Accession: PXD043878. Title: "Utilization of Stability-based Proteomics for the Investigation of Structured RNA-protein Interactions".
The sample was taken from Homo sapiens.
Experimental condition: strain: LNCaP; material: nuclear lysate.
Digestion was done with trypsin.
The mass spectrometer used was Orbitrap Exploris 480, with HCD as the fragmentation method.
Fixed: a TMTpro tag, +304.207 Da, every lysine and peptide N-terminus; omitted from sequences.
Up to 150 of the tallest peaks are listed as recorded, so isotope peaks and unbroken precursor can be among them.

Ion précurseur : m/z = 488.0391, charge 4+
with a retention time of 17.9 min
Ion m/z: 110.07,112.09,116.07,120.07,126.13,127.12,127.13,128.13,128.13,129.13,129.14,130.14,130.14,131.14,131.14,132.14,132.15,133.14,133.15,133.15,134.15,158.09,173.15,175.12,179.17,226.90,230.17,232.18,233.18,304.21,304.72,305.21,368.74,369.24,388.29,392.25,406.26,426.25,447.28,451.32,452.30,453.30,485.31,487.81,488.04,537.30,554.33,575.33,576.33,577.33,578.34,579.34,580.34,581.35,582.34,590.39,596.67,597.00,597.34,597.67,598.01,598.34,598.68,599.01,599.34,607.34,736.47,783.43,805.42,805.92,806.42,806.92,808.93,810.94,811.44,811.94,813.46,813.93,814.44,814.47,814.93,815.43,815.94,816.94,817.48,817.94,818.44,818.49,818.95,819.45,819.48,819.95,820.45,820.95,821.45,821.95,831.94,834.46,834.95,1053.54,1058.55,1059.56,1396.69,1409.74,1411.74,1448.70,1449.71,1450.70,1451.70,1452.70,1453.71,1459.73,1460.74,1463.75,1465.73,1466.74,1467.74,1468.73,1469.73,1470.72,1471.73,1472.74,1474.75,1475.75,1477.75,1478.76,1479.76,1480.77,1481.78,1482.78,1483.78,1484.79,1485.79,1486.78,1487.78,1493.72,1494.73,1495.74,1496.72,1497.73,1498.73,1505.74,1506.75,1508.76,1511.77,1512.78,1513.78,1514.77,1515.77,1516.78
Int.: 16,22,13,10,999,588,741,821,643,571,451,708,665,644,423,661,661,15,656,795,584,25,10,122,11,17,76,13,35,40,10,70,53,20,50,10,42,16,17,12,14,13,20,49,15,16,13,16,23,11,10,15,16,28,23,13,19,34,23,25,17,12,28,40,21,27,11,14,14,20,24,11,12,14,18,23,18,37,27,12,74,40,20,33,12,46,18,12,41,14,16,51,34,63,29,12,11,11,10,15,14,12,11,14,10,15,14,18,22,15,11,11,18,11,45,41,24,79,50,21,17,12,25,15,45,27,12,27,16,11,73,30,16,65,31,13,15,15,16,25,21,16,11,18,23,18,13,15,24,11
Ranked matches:
1) TMKEDEKR [almost certain]
Mods: only the fixed ones | Molecular formula: C65[13C]21H148N16[15N]6O25S | Calculated monoisotopic mass: 1948.1233 Da | Mass error: +2.0 ppm | Bonds covered: 7 of 7 | Precursor neutral mass: 1948.127 Da
Peaks accounted for: 175.12 [y1] | 304.21 [y2²⁺] | 736.47 [y3] | 368.74 [y3²⁺] | 426.25 [y4²⁺] | 406.26 [b1] | 537.30 [b2] | 485.31 [b3²⁺] | 607.34 [b5²⁺] | 158.09 [y1-NH3] | 590.39 [y2-NH3] | 834.46 [y4-NH3] | 488.04 [prec⁴⁺] | 112.09 [Imm-R-NH3] | 305.21 [tag ion] | 126.13 [reporter ion] | 127.12 [reporter ion] | 127.13 [reporter ion] | 128.13 [reporter ion] | 128.13 [reporter ion] | 129.13 [reporter ion] | 129.14 [reporter ion] | 130.14 [reporter ion] | 130.14 [reporter ion] | 131.14 [reporter ion] | 131.14 [reporter ion] | 132.14 [reporter ion] | 132.15 [reporter ion] | 133.14 [reporter ion] | 133.15 [reporter ion] | 133.15 [reporter ion] | 134.15 [reporter ion] | 304.72 [y2²⁺ M+1] | 369.24 [y3²⁺ M+1]